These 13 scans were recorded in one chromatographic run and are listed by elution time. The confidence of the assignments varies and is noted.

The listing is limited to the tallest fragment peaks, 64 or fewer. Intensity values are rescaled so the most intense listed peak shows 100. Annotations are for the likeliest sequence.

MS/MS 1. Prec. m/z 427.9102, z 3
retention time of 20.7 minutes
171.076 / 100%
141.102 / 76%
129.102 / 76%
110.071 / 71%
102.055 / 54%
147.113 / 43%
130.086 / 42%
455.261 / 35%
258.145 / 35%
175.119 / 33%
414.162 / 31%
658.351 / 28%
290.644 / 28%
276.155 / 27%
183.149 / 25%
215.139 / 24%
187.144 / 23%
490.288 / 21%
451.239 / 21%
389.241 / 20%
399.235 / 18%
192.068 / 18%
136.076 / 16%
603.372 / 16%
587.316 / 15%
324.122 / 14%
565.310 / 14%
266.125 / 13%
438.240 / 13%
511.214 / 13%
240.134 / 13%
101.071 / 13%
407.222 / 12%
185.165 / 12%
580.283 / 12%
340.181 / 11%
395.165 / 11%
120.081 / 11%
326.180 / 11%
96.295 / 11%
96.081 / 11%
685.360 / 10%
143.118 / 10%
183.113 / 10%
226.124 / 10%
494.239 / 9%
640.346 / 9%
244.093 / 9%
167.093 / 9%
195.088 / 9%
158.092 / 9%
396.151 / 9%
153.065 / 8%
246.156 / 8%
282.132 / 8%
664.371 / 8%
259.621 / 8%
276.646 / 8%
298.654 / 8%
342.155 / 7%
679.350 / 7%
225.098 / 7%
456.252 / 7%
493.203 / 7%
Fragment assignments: 147.113 -> y1 +K; 276.155 -> y2 +E; 389.241 -> y3 +I; 490.288 -> y4 +T; 603.372 -> y5 +I; 451.239 -> b4; 226.124 -> b4++; 580.283 -> b5 +E; 290.644 -> b5++; 679.350 -> b6 +V; 340.181 -> b6++; 129.102 -> y1-H2O; 130.086 -> y1-NH3; 258.145 -> y2-H2O; 183.113 -> b2-NH3; 240.134 -> b3-NH3; 120.081 -> b3-H2O++; 282.132 -> b5-NH3++; 438.240 -> b8-H2O++; 102.055 -> imm E; 110.071 -> imm H
ID: KAGH(cam)EVITIEK [50%]; else (cam)-KAGHEVITIEK [20%]
The site of the modification is ambiguous.

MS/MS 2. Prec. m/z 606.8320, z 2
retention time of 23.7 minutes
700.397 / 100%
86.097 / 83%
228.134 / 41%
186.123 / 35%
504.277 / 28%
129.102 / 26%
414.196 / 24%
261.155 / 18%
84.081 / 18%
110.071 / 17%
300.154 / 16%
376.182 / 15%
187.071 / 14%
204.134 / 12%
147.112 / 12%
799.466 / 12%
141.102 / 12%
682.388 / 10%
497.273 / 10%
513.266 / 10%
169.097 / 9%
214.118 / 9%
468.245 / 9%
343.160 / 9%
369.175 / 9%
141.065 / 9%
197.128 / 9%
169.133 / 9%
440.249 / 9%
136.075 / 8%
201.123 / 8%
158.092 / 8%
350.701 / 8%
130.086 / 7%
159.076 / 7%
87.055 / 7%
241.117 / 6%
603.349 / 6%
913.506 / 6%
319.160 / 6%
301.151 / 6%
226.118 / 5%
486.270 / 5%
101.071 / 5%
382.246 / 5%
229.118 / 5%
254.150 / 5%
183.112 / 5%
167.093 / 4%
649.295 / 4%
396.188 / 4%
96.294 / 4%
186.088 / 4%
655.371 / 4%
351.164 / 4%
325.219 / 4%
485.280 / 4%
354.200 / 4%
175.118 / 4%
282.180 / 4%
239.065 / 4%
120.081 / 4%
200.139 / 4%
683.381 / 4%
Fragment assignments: 147.112 -> y1 +K; 204.134 -> y2 +G; 319.160 -> y3 +D; 504.277 -> y4 +K(cam); 603.349 -> y5 +V; 700.397 -> y6 +P; 350.701 -> y6++; 799.466 -> y7 +V; 913.506 -> y8 +N; 187.071 -> b2 +AD; 300.154 -> b3 +L; 414.196 -> b4 +N; 513.266 -> b5 +V; 129.102 -> y1-H2O; 130.086 -> y1-NH3; 186.123 -> y2-H2O; 301.151 -> y3-H2O; 486.270 -> y4-H2O; 682.388 -> y6-H2O; 396.188 -> b4-H2O; 159.076 -> a2; 169.133 -> int VP-CO; 197.128 -> int VP; 200.139 -> int LN-CO; 201.123 -> int DL-CO; 214.118 -> int NV; 228.134 -> int LN; 229.118 -> int DL; 343.160 -> int DLN; 382.246 -> int PVK(cam); 497.273 -> int PVK(cam)D; 84.081 -> imm K-NH3; 86.097 -> imm L/I; 87.055 -> imm N
ID: ADLNVPVK(cam)DGK [55%]; else ADLNVPVKD(cam)GK [20%]
The site of the modification is ambiguous.

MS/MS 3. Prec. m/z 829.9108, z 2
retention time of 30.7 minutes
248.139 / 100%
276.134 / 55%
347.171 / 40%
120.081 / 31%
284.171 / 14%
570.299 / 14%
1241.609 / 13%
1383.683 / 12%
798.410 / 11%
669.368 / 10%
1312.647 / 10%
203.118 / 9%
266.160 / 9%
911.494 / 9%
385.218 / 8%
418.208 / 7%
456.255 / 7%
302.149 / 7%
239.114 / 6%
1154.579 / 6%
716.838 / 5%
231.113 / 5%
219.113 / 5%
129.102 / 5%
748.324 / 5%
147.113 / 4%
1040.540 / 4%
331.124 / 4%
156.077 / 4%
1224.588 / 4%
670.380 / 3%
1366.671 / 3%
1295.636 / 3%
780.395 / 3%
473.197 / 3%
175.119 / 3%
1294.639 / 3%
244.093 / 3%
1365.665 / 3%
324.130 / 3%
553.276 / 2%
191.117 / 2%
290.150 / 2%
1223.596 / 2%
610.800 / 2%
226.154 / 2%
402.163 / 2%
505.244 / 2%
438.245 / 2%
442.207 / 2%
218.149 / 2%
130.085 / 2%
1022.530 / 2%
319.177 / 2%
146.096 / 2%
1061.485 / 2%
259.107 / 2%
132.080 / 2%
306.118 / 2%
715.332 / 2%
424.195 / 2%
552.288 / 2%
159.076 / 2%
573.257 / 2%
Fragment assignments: 147.113 -> y1 +K; 284.171 -> y2 +H; 385.218 -> y3 +T; 456.255 -> y4 +A; 570.299 -> y5 +N; 669.368 -> y6 +V; 798.410 -> y7 +E; 911.494 -> y8 +L; 1040.540 -> y9 +E; 1154.579 -> y10 +N; 1241.609 -> y11 +S; 1312.647 -> y12 +A; 1383.683 -> y13 +A; 276.134 -> b2 +(cam)-AF; 347.171 -> b3 +A; 418.208 -> b4 +A; 505.244 -> b5 +S; 748.324 -> b7 +NE; 129.102 -> y1-H2O; 130.085 -> y1-NH3; 266.160 -> y2-H2O; 438.245 -> y4-H2O; 552.288 -> y5-H2O; 553.276 -> y5-NH3; 780.395 -> y7-H2O; 1022.530 -> y9-H2O; 1223.596 -> y11-H2O; 1224.588 -> y11-NH3; 1294.639 -> y12-H2O; 1365.665 -> y13-H2O; 248.139 -> a2; 319.177 -> a3; 159.076 -> int AS; 191.117 -> int FA-CO; 219.113 -> int FA; 239.114 -> int TH; 244.093 -> int NE; 290.150 -> int FAA; 331.124 -> int SNE; 402.163 -> int ASNE; 424.195 -> int NATH; 120.081 -> imm F; 1295.636 -> y12-H2O 13C; 1366.671 -> y13-H2O 13C
ID: (cam)-AFAASNELEVNATHK [75%]

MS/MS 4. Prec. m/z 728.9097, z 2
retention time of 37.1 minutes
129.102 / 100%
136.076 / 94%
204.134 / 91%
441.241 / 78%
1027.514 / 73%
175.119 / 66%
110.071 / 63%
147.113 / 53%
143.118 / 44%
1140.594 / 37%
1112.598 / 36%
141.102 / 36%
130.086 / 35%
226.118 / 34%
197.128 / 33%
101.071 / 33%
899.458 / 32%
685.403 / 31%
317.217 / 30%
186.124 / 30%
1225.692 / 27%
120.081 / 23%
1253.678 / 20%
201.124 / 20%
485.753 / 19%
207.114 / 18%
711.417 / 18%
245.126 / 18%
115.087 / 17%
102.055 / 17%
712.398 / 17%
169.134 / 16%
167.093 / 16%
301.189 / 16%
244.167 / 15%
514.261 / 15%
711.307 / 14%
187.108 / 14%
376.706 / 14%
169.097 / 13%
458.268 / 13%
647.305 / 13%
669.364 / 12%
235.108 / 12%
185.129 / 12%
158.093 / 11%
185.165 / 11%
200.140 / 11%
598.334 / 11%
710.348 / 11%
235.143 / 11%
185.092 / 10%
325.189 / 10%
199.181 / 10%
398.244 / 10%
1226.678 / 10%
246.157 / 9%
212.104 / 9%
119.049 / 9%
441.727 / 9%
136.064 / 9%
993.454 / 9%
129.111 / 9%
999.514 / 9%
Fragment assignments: 147.113 -> y1 +K; 204.134 -> y2 +G; 317.217 -> y3 +L; 398.244 -> b3 +(cam)-RAI; 598.334 -> b5 +AE; 669.364 -> b6 +A; 899.458 -> b8 +TE; 485.753 -> b9++ +A; 1027.514 -> b10 +G; 514.261 -> b10++; 1140.594 -> b11 +L; 1253.678 -> b12 +L; 129.102 -> y1-H2O; 130.086 -> y1-NH3; 186.124 -> y2-H2O; 187.108 -> y2-NH3; 1225.692 -> y13-H2O; 1226.678 -> y13-NH3; 376.706 -> b7-H2O++; 441.727 -> b8-NH3++; 999.514 -> a10; 1112.598 -> a11; 102.055 -> imm E
ID: (cam)-RAIAEATEAGLLGK [35%]

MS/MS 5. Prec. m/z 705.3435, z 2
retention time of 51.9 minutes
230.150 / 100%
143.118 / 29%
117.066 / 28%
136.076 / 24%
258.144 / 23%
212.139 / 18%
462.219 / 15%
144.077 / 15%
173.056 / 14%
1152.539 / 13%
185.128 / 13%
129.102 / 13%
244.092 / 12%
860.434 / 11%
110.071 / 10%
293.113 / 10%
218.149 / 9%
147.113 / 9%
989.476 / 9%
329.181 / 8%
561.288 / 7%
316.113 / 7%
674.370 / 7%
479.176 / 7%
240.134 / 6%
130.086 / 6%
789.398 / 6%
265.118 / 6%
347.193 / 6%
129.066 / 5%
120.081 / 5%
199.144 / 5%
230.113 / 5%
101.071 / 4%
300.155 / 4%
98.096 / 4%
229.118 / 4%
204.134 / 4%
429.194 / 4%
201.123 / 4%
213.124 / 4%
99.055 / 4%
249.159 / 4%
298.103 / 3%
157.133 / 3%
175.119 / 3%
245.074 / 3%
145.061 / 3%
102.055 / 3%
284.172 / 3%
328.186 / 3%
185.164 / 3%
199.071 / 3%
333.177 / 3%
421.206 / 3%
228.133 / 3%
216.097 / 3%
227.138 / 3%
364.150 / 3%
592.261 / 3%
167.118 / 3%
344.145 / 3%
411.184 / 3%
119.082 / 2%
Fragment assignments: 147.113 -> y1 +K; 218.149 -> y2 +A; 347.193 -> y3 +E; 462.219 -> y4 +D; 561.288 -> y5 +V; 674.370 -> y6 +L; 789.398 -> y7 +D; 860.434 -> y8 +A; 989.476 -> y9 +E; 1152.539 -> y10 +Y; 145.061 -> b1 +(cam)-S; 258.144 -> b2 +L; 421.206 -> b3 +Y; 129.102 -> y1-H2O; 130.086 -> y1-NH3; 201.123 -> y2-NH3; 329.181 -> y3-H2O; 240.134 -> b2-H2O; 117.066 -> a1; 230.150 -> a2; 229.118 -> int DL; 265.118 -> int YE-CO; 293.113 -> int YE; 298.103 -> int EAD-H2O; 300.155 -> int ADL; 316.113 -> int EAD; 328.186 -> int DLV; 344.145 -> int VDE; 364.150 -> int YEA; 429.194 -> int EADL; 479.176 -> int YEAD; 102.055 -> imm E; 136.076 -> imm Y
ID: (cam)-SLYEADLVDEAK [85%]
Chemical formula: C61H96N14O24

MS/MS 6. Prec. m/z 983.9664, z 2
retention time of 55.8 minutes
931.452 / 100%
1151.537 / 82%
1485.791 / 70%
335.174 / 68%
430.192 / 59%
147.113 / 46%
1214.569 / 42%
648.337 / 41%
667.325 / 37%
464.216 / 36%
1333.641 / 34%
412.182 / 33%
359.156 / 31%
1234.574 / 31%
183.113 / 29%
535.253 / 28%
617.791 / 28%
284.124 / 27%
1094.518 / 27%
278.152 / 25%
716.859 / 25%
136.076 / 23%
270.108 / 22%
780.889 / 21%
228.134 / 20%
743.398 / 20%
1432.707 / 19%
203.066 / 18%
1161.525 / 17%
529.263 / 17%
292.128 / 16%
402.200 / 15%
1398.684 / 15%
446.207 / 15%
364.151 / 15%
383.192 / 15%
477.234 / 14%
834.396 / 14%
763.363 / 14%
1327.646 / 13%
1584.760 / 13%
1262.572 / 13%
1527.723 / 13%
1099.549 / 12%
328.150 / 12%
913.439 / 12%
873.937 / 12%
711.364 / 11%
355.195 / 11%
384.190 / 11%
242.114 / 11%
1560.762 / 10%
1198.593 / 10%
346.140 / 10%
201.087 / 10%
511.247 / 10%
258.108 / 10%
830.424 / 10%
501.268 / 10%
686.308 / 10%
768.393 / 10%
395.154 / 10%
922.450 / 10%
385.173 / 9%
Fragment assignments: nothing assigned
ID: no reliable match

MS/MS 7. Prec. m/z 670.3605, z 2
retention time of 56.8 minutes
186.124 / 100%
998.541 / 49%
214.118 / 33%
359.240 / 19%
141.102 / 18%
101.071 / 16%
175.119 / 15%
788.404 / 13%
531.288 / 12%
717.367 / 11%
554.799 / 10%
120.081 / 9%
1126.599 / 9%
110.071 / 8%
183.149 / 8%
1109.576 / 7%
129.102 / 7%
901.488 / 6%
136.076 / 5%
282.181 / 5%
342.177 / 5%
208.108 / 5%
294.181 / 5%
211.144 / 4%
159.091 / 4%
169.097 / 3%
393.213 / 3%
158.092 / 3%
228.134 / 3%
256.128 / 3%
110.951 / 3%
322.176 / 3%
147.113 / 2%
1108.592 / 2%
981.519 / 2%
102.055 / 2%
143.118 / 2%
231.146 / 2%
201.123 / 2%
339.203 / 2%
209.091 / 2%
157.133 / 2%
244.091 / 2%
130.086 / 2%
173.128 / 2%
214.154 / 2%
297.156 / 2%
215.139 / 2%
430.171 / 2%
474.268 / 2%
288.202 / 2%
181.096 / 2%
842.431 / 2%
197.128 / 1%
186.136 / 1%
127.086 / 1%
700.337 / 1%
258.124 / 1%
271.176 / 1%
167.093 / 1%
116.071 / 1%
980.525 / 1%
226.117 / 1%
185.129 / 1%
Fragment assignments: 175.119 -> y1 +R; 288.202 -> y2 +L; 359.240 -> y3 +A; 474.268 -> y4 +D; 531.288 -> y5 +G; 717.367 -> y6 +W; 788.404 -> y7 +A; 901.488 -> y8 +I; 998.541 -> y9 +P; 1126.599 -> y10 +Q; 214.118 -> b2 +(cam)-GV; 342.177 -> b3 +Q; 158.092 -> y1-NH3; 271.176 -> y2-NH3; 700.337 -> y6-NH3; 980.525 -> y9-H2O; 981.519 -> y9-NH3; 1108.592 -> y10-H2O; 1109.576 -> y10-NH3; 554.799 -> y10-H2O++; 186.124 -> a2; 157.133 -> int IA-CO; 183.149 -> int PI-CO; 185.129 -> int IA; 211.144 -> int PI; 226.117 -> int QP; 228.134 -> int VQ; 244.091 -> int GDA; 258.124 -> int AW; 282.181 -> int PIA; 339.203 -> int QPI; 430.171 -> int AWGD; 101.071 -> imm Q; 159.091 -> imm W
ID: (cam)-GVQPIAWGDALR [70%]

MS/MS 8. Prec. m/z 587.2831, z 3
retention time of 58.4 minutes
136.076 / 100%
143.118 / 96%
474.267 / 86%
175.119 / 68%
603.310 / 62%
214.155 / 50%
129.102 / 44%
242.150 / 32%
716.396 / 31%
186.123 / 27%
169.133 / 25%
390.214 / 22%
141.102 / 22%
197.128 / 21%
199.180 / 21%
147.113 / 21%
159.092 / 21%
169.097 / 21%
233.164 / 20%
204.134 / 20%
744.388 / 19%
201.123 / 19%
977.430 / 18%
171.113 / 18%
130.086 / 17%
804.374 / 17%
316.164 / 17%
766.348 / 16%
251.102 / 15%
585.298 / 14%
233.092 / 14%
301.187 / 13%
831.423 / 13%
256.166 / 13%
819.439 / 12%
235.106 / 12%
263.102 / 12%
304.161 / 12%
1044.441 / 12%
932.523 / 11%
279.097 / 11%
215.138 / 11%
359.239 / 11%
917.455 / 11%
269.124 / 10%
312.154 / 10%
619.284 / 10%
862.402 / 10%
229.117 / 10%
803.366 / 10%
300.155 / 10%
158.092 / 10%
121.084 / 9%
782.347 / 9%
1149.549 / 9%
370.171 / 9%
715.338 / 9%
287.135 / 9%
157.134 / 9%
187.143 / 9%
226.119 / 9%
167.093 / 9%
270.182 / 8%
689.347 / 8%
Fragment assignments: 175.119 -> y1 +R; 304.161 -> y2 +E; 474.267 -> y4 +GL; 603.310 -> y5 +E; 716.396 -> y6 +L; 831.423 -> y7 +D; 1149.549 -> y10 +GNF; 782.347 -> b6; 1044.441 -> b8 +FD; 158.092 -> y1-NH3; 287.135 -> y2-NH3; 585.298 -> y5-H2O; 300.155 -> int LEG; 136.076 -> imm Y
ID: (cam)-YDFKGNFDLEGLER [35%]; else YDFK(cam)GNFDLEGLER [35%]
The site of the modification is ambiguous.

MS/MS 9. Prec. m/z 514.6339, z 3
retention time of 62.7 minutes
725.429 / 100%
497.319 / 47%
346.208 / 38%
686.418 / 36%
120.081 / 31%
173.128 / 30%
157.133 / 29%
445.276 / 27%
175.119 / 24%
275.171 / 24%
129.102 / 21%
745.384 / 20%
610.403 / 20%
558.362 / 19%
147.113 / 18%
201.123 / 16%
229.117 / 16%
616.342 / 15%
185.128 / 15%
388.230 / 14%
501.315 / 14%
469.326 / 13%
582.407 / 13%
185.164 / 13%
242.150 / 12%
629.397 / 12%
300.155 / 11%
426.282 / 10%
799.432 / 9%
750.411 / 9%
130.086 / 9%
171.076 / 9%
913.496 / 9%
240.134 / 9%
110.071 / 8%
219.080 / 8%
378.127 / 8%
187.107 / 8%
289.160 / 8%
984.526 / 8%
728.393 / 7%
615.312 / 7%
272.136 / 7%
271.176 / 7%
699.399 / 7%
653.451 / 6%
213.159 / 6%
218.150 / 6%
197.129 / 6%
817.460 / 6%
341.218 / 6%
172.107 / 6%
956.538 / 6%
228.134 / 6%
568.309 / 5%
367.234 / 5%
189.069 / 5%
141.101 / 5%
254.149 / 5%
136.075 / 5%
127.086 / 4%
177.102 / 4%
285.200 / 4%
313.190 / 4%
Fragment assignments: 147.113 -> y1 +K; 218.150 -> y2 +A; 275.171 -> y3 +G; 346.208 -> y4 +A; 445.276 -> y5 +V; 558.362 -> y6 +L; 629.397 -> y7 +A; 686.418 -> y8 +G; 817.460 -> y9 +M; 426.282 -> b3 +(cam)-RVL; 497.319 -> b4 +A; 610.403 -> b5 +L; 725.429 -> b6 +D; 913.496 -> b8 +MG; 984.526 -> b9 +A; 129.102 -> y1-H2O; 130.086 -> y1-NH3; 201.123 -> y2-NH3; 285.200 -> a2; 469.326 -> a4; 582.407 -> a5; 956.538 -> a9; 157.133 -> int LA-CO; 185.128 -> int LA; 185.164 -> int VL-CO; 189.069 -> int MG; 213.159 -> int VL; 228.134 -> int VAG; 229.117 -> int LD; 242.150 -> int GAL; 300.155 -> int ALD; 341.218 -> int GALV
ID: (cam)-RVLALDMGALVAGAK [70%]

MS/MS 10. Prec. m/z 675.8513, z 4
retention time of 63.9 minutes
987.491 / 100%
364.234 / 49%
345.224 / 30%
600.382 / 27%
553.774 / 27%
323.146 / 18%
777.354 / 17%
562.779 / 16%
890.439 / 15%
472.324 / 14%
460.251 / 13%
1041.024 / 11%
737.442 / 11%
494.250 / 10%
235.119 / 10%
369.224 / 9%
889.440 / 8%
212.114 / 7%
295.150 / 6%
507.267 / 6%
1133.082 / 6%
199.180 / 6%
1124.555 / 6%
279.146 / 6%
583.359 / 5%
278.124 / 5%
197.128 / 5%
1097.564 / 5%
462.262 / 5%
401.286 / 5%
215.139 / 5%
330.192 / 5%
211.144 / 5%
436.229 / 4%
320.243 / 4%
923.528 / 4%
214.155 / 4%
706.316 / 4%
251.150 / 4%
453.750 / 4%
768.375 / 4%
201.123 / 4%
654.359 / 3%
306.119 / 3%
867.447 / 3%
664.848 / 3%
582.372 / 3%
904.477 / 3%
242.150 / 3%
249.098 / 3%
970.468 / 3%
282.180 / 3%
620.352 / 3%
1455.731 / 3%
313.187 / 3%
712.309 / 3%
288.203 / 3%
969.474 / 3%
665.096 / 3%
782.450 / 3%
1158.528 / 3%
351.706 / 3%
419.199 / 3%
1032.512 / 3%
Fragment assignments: 288.203 -> y2 +LR; 401.286 -> y3 +L; 472.324 -> y4 +A; 600.382 -> y5 +Q; 737.442 -> y6 +H; 369.224 -> y6++; 923.528 -> y7 +W; 462.262 -> y7++; 904.477 -> y14++; 1041.024 -> y17++ +TGD; 1097.564 -> y18++ +L; 1133.082 -> y19++ +A; 323.146 -> b2 +(cam)-HQ; 436.229 -> b3 +L; 507.267 -> b4 +A; 620.352 -> b5 +L; 768.375 -> b13++; 889.440 -> b15++ +LE; 583.359 -> y5-NH3; 453.750 -> y7-NH3++; 1032.512 -> y17-NH3++; 306.119 -> b2-NH3; 419.199 -> b3-NH3; 295.150 -> a2; 313.187 -> int QLA
ID: (cam)-HQLALTGDEDRLELEWHQALLR [50%]; else H(cam)QLALTGDEDRLELEWHQALLR [20%]
The site of the modification is ambiguous.

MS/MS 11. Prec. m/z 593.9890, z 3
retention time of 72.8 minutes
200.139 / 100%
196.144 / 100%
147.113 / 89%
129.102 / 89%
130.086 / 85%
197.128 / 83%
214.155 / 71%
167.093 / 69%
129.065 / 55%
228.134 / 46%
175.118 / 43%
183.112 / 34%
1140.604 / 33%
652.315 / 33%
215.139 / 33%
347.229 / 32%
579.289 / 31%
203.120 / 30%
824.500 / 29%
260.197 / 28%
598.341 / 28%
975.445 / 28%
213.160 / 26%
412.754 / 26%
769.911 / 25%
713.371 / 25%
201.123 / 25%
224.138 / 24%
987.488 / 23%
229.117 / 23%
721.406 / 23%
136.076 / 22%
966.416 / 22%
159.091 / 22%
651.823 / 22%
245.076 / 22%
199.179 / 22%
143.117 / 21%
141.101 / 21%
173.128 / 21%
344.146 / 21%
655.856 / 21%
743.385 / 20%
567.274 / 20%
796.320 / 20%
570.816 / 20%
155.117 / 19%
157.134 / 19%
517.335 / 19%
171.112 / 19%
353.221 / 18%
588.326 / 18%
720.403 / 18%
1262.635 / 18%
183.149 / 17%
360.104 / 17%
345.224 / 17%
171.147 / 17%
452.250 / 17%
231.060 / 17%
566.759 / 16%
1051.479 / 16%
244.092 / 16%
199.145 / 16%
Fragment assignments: 147.113 -> y1 +K; 260.197 -> y2 +L; 347.229 -> y3 +S; 517.335 -> y5 +GI; 824.500 -> y7 +H(cam)L; 412.754 -> y7++; 598.341 -> y10++ +ELE; 655.856 -> y11++ +D; 713.371 -> y12++ +D; 769.911 -> y13++ +L; 129.102 -> y1-H2O; 130.086 -> y1-NH3; 224.138 -> b2-H2O; 452.250 -> b4-H2O; 567.274 -> b5-H2O; 566.759 -> b9-H2O++; 651.823 -> b11-H2O++; 652.315 -> b11-NH3++; 214.155 -> a2; 344.146 -> int LDD; 360.104 -> int DDE
ID: QILDDELEH(cam)LGISLK [75%]

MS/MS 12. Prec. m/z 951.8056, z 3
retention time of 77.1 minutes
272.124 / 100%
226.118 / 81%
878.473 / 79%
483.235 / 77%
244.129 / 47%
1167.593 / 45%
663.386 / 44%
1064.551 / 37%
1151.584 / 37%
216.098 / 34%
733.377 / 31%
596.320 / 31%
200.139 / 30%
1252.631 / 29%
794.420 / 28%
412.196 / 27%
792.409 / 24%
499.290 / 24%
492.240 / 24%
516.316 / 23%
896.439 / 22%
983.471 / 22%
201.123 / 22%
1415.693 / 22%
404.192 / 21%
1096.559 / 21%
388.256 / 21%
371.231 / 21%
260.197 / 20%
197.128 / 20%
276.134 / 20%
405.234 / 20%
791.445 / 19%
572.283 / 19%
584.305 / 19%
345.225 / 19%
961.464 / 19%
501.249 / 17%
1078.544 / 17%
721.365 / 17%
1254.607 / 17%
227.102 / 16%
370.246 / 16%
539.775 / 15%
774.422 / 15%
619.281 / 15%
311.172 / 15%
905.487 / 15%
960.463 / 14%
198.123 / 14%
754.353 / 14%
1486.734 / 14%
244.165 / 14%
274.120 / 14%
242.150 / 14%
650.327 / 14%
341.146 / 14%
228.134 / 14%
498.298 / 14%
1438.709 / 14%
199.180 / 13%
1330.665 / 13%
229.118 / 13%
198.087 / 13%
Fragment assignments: 260.197 -> y2 +LK; 388.256 -> y3 +Q; 516.316 -> y4 +Q; 663.386 -> y5 +F; 791.445 -> y6 +Q; 878.473 -> y7 +S; 1064.551 -> y8 +W; 1151.584 -> y9 +S; 1252.631 -> y10 +T; 1415.693 -> y11 +Y; 1486.734 -> y12 +A; 272.124 -> b2 +(cam)-VD; 754.353 -> b6; 1438.709 -> b12; 370.246 -> y3-H2O; 371.231 -> y3-NH3; 499.290 -> y4-NH3; 774.422 -> y6-NH3; 619.281 -> b10-NH3++; 244.129 -> a2; 341.146 -> int DPQ; 404.192 -> int QFQ; 412.196 -> int PQW; 483.235 -> int PQWA; 501.249 -> int IHYS; 596.320 -> int PQWAI; 733.377 -> int PQWAIH
ID: (cam)-VDPQWAIHYSLAYTSWSQFQQLK [70%]

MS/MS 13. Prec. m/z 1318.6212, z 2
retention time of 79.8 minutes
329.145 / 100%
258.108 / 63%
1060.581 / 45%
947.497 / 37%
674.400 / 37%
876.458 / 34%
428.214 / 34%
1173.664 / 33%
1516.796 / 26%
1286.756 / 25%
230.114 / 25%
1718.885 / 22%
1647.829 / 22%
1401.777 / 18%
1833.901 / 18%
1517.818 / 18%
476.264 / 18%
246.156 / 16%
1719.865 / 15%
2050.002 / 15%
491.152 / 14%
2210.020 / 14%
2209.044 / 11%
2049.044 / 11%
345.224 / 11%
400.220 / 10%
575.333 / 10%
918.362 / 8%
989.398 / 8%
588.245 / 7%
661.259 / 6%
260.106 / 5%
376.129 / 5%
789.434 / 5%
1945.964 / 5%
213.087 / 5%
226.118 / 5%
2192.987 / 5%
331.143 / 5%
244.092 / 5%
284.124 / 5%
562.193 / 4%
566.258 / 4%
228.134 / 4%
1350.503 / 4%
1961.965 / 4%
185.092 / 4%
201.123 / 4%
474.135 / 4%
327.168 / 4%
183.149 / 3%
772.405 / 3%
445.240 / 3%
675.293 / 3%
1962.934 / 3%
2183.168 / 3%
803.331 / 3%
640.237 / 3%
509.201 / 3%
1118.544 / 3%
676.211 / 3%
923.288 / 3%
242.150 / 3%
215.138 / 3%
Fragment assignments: 246.156 -> y2 +AR; 345.224 -> y3 +V; 476.264 -> y4 +M; 575.333 -> y5 +V; 674.400 -> y6 +V; 789.434 -> y7 +D; 876.458 -> y8 +S; 947.497 -> y9 +A; 1060.581 -> y10 +L; 1173.664 -> y11 +I; 1286.756 -> y12 +I; 1401.777 -> y13 +D; 1516.796 -> y14 +D; 1647.829 -> y15 +M; 1718.885 -> y16 +A; 1833.901 -> y17 +D; 1961.965 -> y18 +Q; 2209.044 -> y20 +C(cam)S; 258.108 -> b2 +(cam)-AE; 329.145 -> b3 +A; 428.214 -> b4 +V; 588.245 -> b5 +C(cam); 803.331 -> b7 +SQ; 918.362 -> b8 +D; 989.398 -> b9 +A; 1350.503 -> b12 +MDD; 772.405 -> y7-NH3; 230.114 -> a2; 400.220 -> a4; 244.092 -> int QD; 260.106 -> int VC(cam); 331.143 -> int AVC(cam); 376.129 -> int C(cam)SQ; 491.152 -> int C(cam)SQD
ID: (cam)-AEAVC(cam)SQDAMDDIILASDVVMVAR [75%]

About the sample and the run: Species of origin: Escherichia coli. Enzymatic digestion was performed using trypsin. Fragmentation was carried out by HCD, with Q Exactive as the instrument.